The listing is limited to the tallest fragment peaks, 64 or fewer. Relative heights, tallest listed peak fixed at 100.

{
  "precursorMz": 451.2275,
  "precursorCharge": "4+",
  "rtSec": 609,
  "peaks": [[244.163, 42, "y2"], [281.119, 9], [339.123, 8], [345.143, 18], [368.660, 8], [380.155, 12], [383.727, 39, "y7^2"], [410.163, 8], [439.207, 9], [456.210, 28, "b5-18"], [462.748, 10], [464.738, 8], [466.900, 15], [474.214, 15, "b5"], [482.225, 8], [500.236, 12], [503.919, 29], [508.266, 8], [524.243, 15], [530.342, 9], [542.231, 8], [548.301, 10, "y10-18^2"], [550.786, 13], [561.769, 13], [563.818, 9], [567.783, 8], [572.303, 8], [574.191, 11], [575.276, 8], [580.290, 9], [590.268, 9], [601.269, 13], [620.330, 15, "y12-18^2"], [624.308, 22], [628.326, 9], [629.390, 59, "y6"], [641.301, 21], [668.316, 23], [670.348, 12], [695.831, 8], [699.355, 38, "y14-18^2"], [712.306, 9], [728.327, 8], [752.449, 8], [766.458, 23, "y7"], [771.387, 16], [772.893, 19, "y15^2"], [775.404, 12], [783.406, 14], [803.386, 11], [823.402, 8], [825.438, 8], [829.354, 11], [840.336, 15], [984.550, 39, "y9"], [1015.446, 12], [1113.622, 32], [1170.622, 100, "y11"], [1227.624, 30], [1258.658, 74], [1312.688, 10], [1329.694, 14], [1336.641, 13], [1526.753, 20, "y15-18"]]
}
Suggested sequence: ASVESASGEAFHVGKTPK, probability 90%
Modified residues: none | Precursor error: -10.9 ppm | Matched intensity: 39% | Bonds covered: 7 of 17 | Precursor neutral mass: 1800.881 Da | Order not shown by the fragments: A1-V3, E4-S5, A6-S7, G8-E9, A10-F11, V13-T16, P17-K18

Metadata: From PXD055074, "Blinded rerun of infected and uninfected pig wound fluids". The origin of the sample is Sus scrofa domesticus. Recorded for this sample: material: wound fluid from dressing; time: 24 hours post infection (day 1); extract: endogenous peptides (30 kDa filtrate). Proteins were proteolysed with trypsin. Acquisition instrument: timsTOF HT.